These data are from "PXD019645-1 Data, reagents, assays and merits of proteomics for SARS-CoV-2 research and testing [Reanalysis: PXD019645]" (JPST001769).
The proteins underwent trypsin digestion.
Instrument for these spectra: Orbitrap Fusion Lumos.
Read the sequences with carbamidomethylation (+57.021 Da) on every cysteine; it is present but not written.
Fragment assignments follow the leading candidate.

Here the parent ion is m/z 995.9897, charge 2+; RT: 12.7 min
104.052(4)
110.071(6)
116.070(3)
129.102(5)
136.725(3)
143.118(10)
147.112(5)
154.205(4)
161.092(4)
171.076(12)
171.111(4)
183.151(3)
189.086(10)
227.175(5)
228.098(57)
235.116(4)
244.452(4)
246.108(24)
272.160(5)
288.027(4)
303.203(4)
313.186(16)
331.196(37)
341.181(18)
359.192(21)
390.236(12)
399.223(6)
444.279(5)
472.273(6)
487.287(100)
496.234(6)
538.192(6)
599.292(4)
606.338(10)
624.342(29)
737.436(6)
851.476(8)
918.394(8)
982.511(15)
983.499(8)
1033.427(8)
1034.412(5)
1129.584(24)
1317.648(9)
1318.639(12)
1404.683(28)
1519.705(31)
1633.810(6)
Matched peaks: 147.112 [y1 +K]; 303.203 [y3 +GV]; 390.236 [y4 +S]; 487.287 [y5 +P]; 624.342 [y6 +H]; 737.436 [y7 +I]; 851.476 [y8 +N]; 982.511 [y9 +M]; 1129.584 [y10 +F]; 1317.648 [y12 +GM]; 1404.683 [y13 +S]; 1519.705 [y14 +D]; 189.086 [b2 +ST]; 246.108 [b3 +G]; 359.192 [b4 +L]; 472.273 [b5 +L]; 129.102 [y1-H2O]; 606.338 [y6-H2O]; 171.076 [b2-H2O]; 228.098 [b3-H2O]; 341.181 [b4-H2O]; 161.092 [a2]; 331.196 [a4]; 444.279 [a5]; 143.118 [int(GL-CO)]; 171.111 [int(GL)]; 227.175 [int(LL)]; 272.160 [int(TGL)]; 399.223 [int(GLLD)]; 496.234 [int(MNIH)]; 104.052 [M immonium]; 110.071 [H immonium]
Hits:
* STGLLDSGMFMNIHPSGVK | 99%
Modifications: none
Elemental formula: C86H139N23O27S2
Precursor error: -0.2 ppm
Intensity explained: 84%
Order taken from the database: S1-T2, G8-M9, G17-V18